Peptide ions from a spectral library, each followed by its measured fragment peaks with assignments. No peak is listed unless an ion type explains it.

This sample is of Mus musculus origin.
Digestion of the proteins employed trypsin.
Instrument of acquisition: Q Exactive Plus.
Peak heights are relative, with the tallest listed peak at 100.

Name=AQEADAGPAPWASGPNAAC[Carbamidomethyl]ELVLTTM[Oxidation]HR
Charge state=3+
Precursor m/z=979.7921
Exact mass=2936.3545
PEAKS
{226.119, 9} <internal-AGP>
{256.144, 9} <internal-PW-CO>
{258.108, 23} <internal-QE>
{283.139, 9} <internal-PNA>
{284.138, 26} <internal-PW>
{312.177, 11} <y2>
{329.145, 56} <b3>
{444.172, 22} <internal-QEAD>
{496.262, 25} <y4-CH4SO>
{497.198, 12} <b5-H2O>
{498.178, 10} <b5-NH3>
{515.210, 22} <b5>
{560.261, 22} <y4>
{643.263, 10} <b7>
{661.309, 55} <y5>
{710.392, 30} <y6-CH4SO>
{774.391, 83} <y6>
{811.362, 22} <b9>
{814.895, 10} <y14^2+>
{843.410, 12} <y15^2+>
{873.461, 43} <y7>
{886.922, 9} <y16^2+>
{986.539, 22} <y8>
{1032.012, 44} <y19-CH4SO^2+>
{1055.505, 22} <y19-NH3^2+>
{1064.010, 100} <y19^2+>
{1115.589, 12} <y9>
{1148.063, 19} <y21^2+>
{1176.558, 11} <y22^2+>
{1275.606, 29} <y10>
{1282.662, 13} <y11-CH4SO>
{1346.648, 30} <y11>
{1685.808, 12} <y15>
{1708.836, 25} <y16-CH4SO>
{1772.833, 31} <y16>
Assignment confidence: 0.98

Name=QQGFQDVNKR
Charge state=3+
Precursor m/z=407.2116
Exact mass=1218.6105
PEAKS
{88.040, 12} <Imm-D>
{101.071, 59} <a1>
{120.081, 100} <Imm-F>
{175.118, 60} <y1>
{239.113, 10} <b2-H2O>
{240.098, 28} <b2-NH3>
{258.666, 26} <y4^2+>
{296.135, 10} <b3-H2O>
{303.213, 16} <y2>
{316.177, 12} <y5^2+>
{371.203, 32} <y6-H2O^2+>
{371.695, 54} <y6-NH3^2+>
{380.208, 14} <y6^2+>
{400.230, 15} <y3-NH3>
{401.207, 19} <parent-H2O^3+>
{417.256, 77} <y3>
{443.204, 30} <b4-H2O>
{453.743, 10} <y7^2+>
{482.255, 37} <y8^2+>
{516.324, 42} <y4>
{537.772, 17} <y9-NH3^2+>
{571.261, 11} <b5-H2O>
{614.321, 9} <y5-NH3>
{631.352, 76} <y5>
{686.289, 23} <b6-H2O>
{742.379, 23} <y6-NH3>
{759.406, 30} <y6>
Assignment confidence: 0.99

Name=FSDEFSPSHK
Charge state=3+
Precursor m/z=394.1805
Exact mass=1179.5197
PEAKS
{84.045, 3} <Imm-E-H2O>
{84.081, 5} <Imm-K-NH3>
{102.055, 5} <Imm-E>
{110.071, 13} <Imm-H>
{120.081, 100} <Imm-F>
{129.102, 3} <y1-H2O>
{130.086, 2} <y1-NH3>
{147.112, 4} <y1>
{175.071, 5} <internal-SD-CO>
{185.055, 1} <internal-SD-H2O>
{203.065, 11} <internal-SD>
{207.112, 7} <a2>
{217.081, 5} <internal-DE-CO>
{225.097, 5} <internal-SH>
{225.626, 3} <y4-H2O^2+>
{234.631, 4} <y4^2+>
{235.107, 4} <b2>
{245.076, 9} <internal-DE>
{249.123, 1} <internal-EF-CO>
{266.160, 6} <y2-H2O>
{277.118, 2} <internal-EF>
{284.171, 8} <y2>
{304.139, 3} <internal-PSH-H2O>
{322.151, 3} <internal-PSH>
{332.107, 6} <internal-SDE>
{350.134, 4} <b3>
{353.192, 2} <y3-H2O>
{371.203, 6} <y3>
{392.145, 2} <internal-DEF>
{407.197, 2} <y7-H2O^2+>
{409.184, 2} <internal-SPSH>
{450.244, 4} <y4-H2O>
{451.181, 2} <a4>
{468.255, 16} <y4>
{479.175, 5} <b4>
{537.275, 1} <y5-H2O>
{555.285, 8} <y5>
{702.356, 7} <y6>
{831.402, 1} <y7>
Assignment confidence: 0.99

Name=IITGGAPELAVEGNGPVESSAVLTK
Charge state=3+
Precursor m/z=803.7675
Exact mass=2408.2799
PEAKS
{199.180, 82} <a2>
{216.097, 11} <internal-TGG>
{227.175, 100} <b2>
{248.161, 19} <y2>
{287.134, 11} <internal-TGGA>
{300.154, 22} <internal-AVE>
{340.188, 15} <internal-PEL>
{361.245, 19} <y3>
{411.224, 15} <internal-APEL>
{510.291, 10} <internal-PELAV>
{513.303, 12} <b6>
{515.791, 13} <y10^2+>
{705.413, 29} <y7>
{739.397, 11} <b8>
{834.458, 38} <y8>
{923.519, 17} <b10>
{933.520, 10} <y9>
{1030.575, 29} <y10>
{1087.602, 20} <y11>
{1258.663, 17} <y13>
{1370.687, 12} <y14-NH3>
{1379.729, 21} <b15>
{1387.694, 14} <y14>
Assignment confidence: 0.99